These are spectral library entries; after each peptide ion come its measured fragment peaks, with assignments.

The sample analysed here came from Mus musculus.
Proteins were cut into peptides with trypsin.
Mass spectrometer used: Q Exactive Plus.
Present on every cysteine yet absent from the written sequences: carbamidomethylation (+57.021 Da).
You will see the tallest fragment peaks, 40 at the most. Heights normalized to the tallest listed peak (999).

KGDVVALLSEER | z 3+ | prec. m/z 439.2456
[
1. 817.435/68 "y7"
2. 746.401/114 "y6"
3. 683.407/323 "b7"
4. 655.417/82 "a7"
5. 650.344/48
6. 633.319/532 "y5"
7. 615.304/89 "y5-H2O"
8. 584.340/54
9. 570.323/483 "b6"
10. 542.329/110 "a6"
11. 520.235/999 "y4"
12. 499.287/180 "b5"
13. 471.253/61
14. 433.205/137 "y3"
15. 400.220/152 "b4"
16. 371.189/48 "internal GDVV"
17. 355.269/48
18. 304.161/387 "y2"
19. 301.151/99 "b3"
20. 272.123/54 "internal GDV"
21. 269.123/50
22. 244.165/160
23. 217.082/52 "internal SE"
24. 215.139/48
25. 199.180/85
26. 197.164/50
27. 183.149/55
28. 175.119/291 "y1"
29. 173.128/56
30. 171.148/46
31. 158.092/54 "y1-NH3"
32. 147.112/81
33. 136.076/129
34. 132.101/63
35. 130.086/61
36. 129.102/243
37. 127.086/103
38. 120.081/425
39. 110.071/116
40. 102.055/47 "imm. E"
]
Est. probability: 99%